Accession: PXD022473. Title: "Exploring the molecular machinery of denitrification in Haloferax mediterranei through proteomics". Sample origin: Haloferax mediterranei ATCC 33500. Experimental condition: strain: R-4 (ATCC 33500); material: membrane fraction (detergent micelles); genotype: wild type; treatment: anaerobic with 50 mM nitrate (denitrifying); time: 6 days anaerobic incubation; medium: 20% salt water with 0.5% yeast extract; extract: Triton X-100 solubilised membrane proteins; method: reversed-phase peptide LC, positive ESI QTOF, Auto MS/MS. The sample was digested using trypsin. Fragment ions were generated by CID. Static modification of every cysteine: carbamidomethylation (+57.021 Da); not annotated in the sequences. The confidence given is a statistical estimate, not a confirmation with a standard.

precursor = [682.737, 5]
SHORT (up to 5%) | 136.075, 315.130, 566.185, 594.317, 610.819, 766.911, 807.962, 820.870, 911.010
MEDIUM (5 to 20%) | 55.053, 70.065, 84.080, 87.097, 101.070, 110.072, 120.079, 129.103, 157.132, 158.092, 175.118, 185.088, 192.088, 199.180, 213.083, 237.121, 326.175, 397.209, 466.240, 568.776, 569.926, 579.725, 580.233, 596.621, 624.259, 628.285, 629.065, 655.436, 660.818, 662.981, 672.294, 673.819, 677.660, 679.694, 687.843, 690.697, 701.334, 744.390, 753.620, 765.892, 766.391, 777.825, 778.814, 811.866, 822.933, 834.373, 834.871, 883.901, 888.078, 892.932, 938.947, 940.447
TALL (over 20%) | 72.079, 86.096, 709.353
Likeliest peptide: no peptide assigned
Observed mass: 3408.649 Da